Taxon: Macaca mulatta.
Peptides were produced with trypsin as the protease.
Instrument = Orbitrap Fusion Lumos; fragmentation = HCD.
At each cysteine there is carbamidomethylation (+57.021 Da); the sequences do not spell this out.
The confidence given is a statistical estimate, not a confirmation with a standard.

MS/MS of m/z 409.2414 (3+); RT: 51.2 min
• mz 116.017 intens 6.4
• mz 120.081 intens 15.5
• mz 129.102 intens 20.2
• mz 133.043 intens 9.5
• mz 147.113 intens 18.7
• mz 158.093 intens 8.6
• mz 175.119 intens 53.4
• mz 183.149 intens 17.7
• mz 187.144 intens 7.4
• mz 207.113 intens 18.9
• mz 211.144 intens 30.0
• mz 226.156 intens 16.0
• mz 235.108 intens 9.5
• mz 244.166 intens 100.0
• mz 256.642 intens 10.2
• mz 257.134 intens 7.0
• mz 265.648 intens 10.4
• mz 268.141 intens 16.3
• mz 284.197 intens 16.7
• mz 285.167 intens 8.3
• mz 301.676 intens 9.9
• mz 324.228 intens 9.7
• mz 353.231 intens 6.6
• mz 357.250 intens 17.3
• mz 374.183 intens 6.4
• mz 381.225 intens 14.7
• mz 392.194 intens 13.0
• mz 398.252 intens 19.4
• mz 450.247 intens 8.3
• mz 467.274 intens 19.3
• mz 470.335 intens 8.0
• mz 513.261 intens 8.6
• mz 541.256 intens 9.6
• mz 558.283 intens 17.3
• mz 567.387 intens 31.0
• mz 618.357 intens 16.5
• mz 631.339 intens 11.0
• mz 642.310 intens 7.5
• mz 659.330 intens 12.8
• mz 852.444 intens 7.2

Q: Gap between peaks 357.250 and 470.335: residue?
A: The peaks are 113.085 apart, matching leucine or isoleucine (L/I) with residue mass 113.084.

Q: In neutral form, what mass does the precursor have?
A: 1224.702 Da, calculated as (m/z − 1.00728) × 3.

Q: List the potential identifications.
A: QRLCTPLLPK
Assignment confidence: 0.99

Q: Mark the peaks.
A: y2 = 244.166 | y5 = 567.387 | internal PL = 211.144 | y1-H2O = 129.102 | b3 = 398.252 | y1 = 147.113 | internal PL-CO = 183.149 | y3 = 357.250 | b4 = 558.283 | y5^2+ = 284.197 | b2-NH3 = 268.141 | y2-H2O = 226.156 | b3-NH3 = 381.225 | b5 = 659.330 | a5 = 631.339 | internal PLL = 324.228 | b4-NH3 = 541.256 | Imm-C(cam) = 133.043 | b2 = 285.167 | y4 = 470.335 | b5-NH3 = 642.310 | b7-NH3 = 852.444

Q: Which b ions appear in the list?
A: b2, b3, b4 and b5.